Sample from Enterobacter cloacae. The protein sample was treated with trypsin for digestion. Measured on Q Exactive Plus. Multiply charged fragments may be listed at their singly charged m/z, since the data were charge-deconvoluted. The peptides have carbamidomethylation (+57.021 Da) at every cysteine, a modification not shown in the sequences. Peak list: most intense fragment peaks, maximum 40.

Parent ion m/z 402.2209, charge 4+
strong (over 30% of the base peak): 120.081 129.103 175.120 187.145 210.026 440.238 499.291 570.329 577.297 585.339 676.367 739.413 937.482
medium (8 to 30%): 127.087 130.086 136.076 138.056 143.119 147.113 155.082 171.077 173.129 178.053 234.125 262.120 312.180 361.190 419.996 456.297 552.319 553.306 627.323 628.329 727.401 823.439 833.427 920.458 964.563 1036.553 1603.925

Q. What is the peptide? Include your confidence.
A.
1. KLQEAVNFVHQHR, probability 0.99

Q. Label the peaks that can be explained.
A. Imm-F = 120.081 | y1 = 175.120 | int NF-CO = 234.125 | int NF = 262.120 | y2 = 312.180 | int VNF = 361.190 | y3 = 440.238 | b4 = 499.291 | b5-H2O = 552.319 | b5-NH3 = 553.306 | b5 = 570.329 | y4 = 577.297 | y5 = 676.367 | y6 = 823.439 | y7-NH3 = 920.458 | y7 = 937.482 | y8 = 1036.553

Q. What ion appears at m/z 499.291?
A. m/z 499.291 is b4: the first 4 residues (KLQE), charge 1+.

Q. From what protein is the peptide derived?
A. Ubiquinone biosynthesis protein UbiU (ubiU, A0AAW6RXI3), residues 46 to 58 (other genes whose proteins hold it: 1).